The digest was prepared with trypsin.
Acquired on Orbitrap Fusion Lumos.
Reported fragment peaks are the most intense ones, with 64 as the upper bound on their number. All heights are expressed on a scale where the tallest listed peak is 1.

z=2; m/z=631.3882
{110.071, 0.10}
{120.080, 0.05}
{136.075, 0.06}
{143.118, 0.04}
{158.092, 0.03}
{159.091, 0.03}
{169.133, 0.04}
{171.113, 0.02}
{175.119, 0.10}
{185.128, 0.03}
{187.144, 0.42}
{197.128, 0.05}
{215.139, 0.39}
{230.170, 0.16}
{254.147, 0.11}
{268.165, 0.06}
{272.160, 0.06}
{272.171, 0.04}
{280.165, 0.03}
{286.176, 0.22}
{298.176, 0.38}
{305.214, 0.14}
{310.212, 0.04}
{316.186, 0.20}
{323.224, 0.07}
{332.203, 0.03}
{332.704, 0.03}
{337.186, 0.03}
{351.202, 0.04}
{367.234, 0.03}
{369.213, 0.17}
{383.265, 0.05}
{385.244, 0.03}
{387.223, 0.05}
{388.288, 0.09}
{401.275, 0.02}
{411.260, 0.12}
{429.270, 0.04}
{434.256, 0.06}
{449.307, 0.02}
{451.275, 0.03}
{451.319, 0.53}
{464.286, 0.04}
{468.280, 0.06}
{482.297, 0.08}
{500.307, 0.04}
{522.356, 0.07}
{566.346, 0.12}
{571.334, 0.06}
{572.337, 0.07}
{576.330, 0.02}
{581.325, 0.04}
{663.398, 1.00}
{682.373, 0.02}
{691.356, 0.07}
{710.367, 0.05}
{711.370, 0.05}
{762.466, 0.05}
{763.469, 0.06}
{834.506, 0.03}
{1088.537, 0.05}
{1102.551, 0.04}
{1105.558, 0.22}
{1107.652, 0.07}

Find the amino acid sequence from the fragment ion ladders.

Precursor m/z = 631.3882, charge = 2+, neutral mass = 1260.762 Da.

y series | from C-terminus | start H2O + H+ (19.018):
y1 451.319: +432.301 = K(+304.21)
y2 566.346: +115.027 = D
y3 663.398: +97.052 = P
y4 762.466: +99.068 = V
The whole peptide (MH+) lies 499.30 above the last y ion, matching an unresolved gap

b ions read from the N-terminal end; the starting point is a proton (1.007):
b2 215.139: +214.132 = a mass that would fit L/I + T
b3 316.186: +101.047 = T
b4 429.270: +113.084 = L/I
b5 500.307: +71.037 = A

Combined: [gap 214.132]TLAVPDK(+304.21). These steps give only the mass of each gap. L is written for L/I.

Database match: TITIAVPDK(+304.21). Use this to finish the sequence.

TI accounts for the 214.132 gap (calc. 214.132).
The whole peptide comes to 1260.761 Da, against 1260.762 measured.

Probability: 99%
Explained peaks: 143.118 (int AV-CO) | 171.113 (int AV) | 185.128 (int IA) | 187.144 (a2) | 197.128 (b2-H2O) | 215.139 (b2) | 268.165 (int AVP) | 286.176 (int TIA) | 298.176 (b3-H2O) | 305.214 (whole tag) | 316.186 (b3) | 385.244 (int TIAV) | 401.275 (a4) | 411.260 (b4-H2O) | 429.270 (b4) | 451.319 (y1) | 482.297 (b5-H2O) | 500.307 (b5) | 566.346 (y2) | 663.398 (y3) | 762.466 (y4)